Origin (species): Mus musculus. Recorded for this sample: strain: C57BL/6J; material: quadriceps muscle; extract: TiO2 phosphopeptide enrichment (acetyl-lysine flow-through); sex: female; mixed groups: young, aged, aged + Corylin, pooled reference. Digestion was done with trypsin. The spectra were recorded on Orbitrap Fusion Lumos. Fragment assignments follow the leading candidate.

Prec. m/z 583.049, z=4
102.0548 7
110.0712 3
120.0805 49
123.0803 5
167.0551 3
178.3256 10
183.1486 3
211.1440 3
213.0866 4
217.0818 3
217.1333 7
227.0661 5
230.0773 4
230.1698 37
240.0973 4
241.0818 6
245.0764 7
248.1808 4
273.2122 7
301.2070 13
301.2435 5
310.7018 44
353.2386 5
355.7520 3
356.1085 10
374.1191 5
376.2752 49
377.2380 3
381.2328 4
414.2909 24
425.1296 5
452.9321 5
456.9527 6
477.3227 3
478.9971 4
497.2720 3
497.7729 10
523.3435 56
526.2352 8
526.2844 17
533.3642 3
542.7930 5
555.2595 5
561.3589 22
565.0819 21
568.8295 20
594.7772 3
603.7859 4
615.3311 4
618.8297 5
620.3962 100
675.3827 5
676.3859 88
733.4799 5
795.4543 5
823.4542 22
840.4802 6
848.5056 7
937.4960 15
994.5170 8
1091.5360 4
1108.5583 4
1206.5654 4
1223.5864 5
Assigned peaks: {"y1 +K[TMT6plex]": 376.2752, "y2 +F": 523.3435, "y3 +P": 620.3962, "y3^2": 310.7018, "y4 +L": 733.4799, "y5 +D": 848.5056, "b1 +[TMT6plex]-A": 301.2070, "b2 +L": 414.2909, "b3 +F": 561.3589, "b4 +D": 676.3859, "b5 +F": 823.4542, "b6 +N": 937.4960, "b7 +G": 994.5170, "b8 +N": 1108.5583, "b9 +D": 1223.5864, "b8-NH3": 1091.5360, "b9-NH3": 1206.5654, "a1": 273.2122, "a3": 533.3642, "a5": 795.4543, "int. LP-CO": 183.1486, "int. LP": 211.1440, "int. DE-CO": 217.0818, "int. DE-H2O": 227.0661, "int. ND": 230.0773, "int. DE": 245.0764, "int. DEE-H2O": 356.1085, "int. DEE": 374.1191, "imm. E": 102.0548, "imm. F": 120.0805, "tag ion": 230.1698}
Proposed peptides:
- [TMT6plex]-ALFDFNGNDEEDLPFK[TMT6plex], probability 99%
Modified residues: a TMT 6/10/11-plex tag on the N-terminus and a TMT 6/10/11-plex tag on K16 | Formula: C101[13C]8H159N21[15N]2O33 | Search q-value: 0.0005 | Protein's organism: Mus musculus | Residues the ladder does not order: none